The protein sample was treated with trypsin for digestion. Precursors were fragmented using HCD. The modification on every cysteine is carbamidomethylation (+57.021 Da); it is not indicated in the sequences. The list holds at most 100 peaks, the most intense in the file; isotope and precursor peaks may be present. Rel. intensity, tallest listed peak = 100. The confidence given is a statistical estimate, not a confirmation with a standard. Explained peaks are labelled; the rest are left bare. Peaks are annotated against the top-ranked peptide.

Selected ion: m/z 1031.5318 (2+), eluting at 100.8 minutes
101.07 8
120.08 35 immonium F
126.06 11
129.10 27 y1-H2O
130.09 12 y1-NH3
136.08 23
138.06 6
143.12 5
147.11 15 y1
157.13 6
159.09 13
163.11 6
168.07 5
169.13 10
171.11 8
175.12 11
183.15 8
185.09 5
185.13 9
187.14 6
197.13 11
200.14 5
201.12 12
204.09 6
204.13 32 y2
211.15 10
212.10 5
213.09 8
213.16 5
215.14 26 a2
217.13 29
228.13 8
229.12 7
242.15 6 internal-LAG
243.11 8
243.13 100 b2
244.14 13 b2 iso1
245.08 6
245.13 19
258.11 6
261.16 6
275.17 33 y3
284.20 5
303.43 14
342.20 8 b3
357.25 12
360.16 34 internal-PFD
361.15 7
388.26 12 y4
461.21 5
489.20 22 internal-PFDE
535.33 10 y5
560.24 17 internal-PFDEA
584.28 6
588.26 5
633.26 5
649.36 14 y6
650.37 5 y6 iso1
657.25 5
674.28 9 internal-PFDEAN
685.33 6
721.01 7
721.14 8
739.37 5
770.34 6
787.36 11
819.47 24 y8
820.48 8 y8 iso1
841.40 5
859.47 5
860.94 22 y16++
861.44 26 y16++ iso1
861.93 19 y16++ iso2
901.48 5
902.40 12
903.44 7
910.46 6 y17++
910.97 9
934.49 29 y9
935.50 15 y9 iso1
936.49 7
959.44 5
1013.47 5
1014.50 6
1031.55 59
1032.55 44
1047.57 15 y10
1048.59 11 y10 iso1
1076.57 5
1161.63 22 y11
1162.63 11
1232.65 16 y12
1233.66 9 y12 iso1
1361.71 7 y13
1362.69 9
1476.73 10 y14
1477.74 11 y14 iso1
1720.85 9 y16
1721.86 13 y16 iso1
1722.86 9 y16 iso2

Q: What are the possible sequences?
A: LEVPFDEANLDGLNFLAGK
Match probability: 99%

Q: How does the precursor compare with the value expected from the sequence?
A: The theoretical value, m/z 1031.5282, yields a relative error of +3.5 ppm.